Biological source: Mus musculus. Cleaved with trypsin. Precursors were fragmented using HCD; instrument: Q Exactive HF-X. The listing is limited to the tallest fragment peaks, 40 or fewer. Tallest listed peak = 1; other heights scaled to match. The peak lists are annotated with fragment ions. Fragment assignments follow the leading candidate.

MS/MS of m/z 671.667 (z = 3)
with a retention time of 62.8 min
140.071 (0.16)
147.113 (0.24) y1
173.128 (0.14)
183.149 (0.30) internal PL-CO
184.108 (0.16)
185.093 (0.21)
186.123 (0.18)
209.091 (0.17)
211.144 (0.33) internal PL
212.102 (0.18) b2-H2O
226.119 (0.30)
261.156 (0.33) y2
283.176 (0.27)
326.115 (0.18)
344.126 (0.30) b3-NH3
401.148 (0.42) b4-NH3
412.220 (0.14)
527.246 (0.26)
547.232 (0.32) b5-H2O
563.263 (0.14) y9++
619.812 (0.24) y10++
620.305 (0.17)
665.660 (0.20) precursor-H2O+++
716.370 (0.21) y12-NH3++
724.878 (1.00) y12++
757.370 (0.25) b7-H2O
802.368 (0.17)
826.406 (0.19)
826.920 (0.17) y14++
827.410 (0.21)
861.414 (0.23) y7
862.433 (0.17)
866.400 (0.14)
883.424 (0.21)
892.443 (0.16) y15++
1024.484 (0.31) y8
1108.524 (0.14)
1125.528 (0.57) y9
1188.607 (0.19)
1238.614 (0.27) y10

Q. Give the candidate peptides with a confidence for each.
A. QTMGFPLLTYQNRSDNK
How sure: firm, 99%

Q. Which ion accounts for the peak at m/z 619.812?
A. It is y10++ at m/z 619.812: the last 10 residues (LTYQNRSDNK), charge 2+.

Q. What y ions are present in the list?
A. y1, y2, y7, y8, y9, y10, y12, y14 and y15.

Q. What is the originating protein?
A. DNA-directed RNA polymerase I subunit RPA2 (Polr1b, P70700), residues 694 to 710.